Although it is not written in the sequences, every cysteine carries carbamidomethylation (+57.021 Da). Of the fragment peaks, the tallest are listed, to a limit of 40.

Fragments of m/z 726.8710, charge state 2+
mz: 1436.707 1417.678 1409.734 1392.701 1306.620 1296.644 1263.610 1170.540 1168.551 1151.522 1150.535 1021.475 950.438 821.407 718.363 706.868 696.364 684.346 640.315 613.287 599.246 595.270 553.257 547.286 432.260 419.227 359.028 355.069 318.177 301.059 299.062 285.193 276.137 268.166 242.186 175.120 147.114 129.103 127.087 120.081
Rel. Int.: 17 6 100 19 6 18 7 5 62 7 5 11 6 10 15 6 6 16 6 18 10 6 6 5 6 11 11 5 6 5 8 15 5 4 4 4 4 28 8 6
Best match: IK[Carbamyl]FAEHHQTGNK (0.40) or [Carbamyl]-IKFAEHHQTGNK (0.35)
Marked peaks for the first candidate:
- 147.114: y1
- 318.177: y3
- 419.227: y4
- 547.286: y5
- 684.346: y6
- 821.407: y7
- 950.438: y8
- 1021.475: y9
- 1168.551: y10
- 285.193: b2
- 432.260: b3
- 1306.620: b11
- 129.103: y1-H2O
- 1150.535: y10-H2O
- 1151.522: y10-NH3
- 268.166: b2-NH3
- 718.363: prec-NH3²⁺
- 120.081: imm F

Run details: This one is from Enterobacter cloacae. The study tests whether the membrane-permeabilizing enhancer NV716 lets oxadiazolone (OX) and cyclipostin/cyclophostin (CyC) inhibitors act on Enterobacter cloacae. It identifies their protein targets by click-chemistry activity-based protein profiling. Cultures were treated with alkyne probes iBPyneOX or CyC32yne plus NV716, or DMSO plus NV716 as the control. Biotin-clicked proteins were enriched on streptavidin and compared by label-free quantification. Experimental condition: strain: ATCC 23355; material: cell lysate; extract: streptavidin enrichment of click-labelled proteins. Enzyme used for proteolysis: trypsin. Data were collected on Q Exactive Plus. The peak lists were processed by MaxQuant, which moves fragments of known charge to their 1+ m/z.